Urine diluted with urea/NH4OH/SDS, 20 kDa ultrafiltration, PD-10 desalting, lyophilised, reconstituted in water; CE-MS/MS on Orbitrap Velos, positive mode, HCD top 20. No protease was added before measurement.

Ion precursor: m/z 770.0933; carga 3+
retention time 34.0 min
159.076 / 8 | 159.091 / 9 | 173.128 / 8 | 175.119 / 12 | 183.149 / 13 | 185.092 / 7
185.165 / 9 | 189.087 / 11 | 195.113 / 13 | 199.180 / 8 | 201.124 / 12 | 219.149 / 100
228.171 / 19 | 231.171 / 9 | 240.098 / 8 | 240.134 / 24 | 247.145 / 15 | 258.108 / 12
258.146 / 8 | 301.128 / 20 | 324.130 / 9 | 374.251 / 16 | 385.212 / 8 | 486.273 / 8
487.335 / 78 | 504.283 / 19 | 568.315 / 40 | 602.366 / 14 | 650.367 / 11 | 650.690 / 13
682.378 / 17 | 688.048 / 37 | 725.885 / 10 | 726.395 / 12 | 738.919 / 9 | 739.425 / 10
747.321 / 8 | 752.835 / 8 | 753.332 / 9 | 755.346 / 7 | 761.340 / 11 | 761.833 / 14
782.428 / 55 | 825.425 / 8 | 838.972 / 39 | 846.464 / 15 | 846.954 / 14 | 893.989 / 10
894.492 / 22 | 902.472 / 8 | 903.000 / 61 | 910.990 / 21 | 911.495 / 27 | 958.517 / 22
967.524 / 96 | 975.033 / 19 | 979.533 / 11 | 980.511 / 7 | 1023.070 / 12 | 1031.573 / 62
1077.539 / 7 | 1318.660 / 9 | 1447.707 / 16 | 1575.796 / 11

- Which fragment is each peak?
  * 173.128 = int LS-28
* 201.124 = int LS
* 219.149 = a2
* 228.171 = int VK
* 240.098 = int EQ-18
* 240.134 = int KE-18
* 247.145 = b2
* 258.108 = int EQ
* 258.146 = int KE
* 486.273 = b4-18
* 487.335 = y4
* 504.283 = b4
* 568.315 = y9^2
* 602.366 = y5
* 682.378 = y11^2
* 688.048 = y17^3
* 738.919 = b12^2
* 739.425 = b12^2 iso1
* 782.428 = y13^2
* 838.972 = y14^2
* 893.989 = y15-18^2
* 894.492 = y15-17^2
* 902.472 = b15-18^2
* 903.000 = y15^2
* 958.517 = y16-18^2
* 967.524 = y16^2
* 979.533 = y8
* 1023.070 = y17-17^2
* 1031.573 = y17^2

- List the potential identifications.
  FVKEQLSLLDRFTEDAKRL (99%)